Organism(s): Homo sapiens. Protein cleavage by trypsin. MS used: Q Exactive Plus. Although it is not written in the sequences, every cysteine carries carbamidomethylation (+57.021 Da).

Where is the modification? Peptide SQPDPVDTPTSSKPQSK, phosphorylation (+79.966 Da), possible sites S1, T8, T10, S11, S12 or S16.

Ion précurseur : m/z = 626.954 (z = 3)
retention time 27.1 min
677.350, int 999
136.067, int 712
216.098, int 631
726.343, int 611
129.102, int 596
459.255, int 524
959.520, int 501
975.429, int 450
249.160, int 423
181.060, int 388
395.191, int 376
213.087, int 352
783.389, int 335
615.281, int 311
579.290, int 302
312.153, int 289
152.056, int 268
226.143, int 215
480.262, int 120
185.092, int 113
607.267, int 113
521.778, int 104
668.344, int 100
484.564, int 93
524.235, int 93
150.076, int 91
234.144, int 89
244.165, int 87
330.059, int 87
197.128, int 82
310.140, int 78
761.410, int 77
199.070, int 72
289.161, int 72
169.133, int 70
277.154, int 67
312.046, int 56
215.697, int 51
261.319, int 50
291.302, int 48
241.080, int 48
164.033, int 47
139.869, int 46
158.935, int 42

With the modification at T8, the peptide reads SQPDPVDT(ph)PTSSKPQSK. ion(s): y9++ at 480.262 and y9+ at 959.520 | fits: T8 | does not fit: T10. Modification at T8 explains y9++ at 480.262, y7+ at 761.410 and y9+ at 959.520; modification at S11 does not. Ion(s) y9++ at 480.262, y7+ at 761.410 and y9+ at 959.520: match for T8, no match for S12.

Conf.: very high
Annotation: y1-H2O+ = 129.10, int(PV-CO) = 169.13, int(PD-CO) = 185.09, int(PV) = 197.13, b2-NH3+ = 199.07, int(PD) = 213.09, b2+ = 216.10, y2+ = 234.14, int(PDP) = 310.14, int(DPV) = 312.15, y4+ = 459.26, y9++ = 480.26, y10-H3PO4++ = 521.78, int(PDPVD) = 524.24, y11-H3PO4++ = 579.29, b6-NH3+ = 607.27, y13-H3PO4++ = 677.35, y13++ = 726.34, y7+ = 761.41, y15-H3PO4++ = 783.39, y9+ = 959.52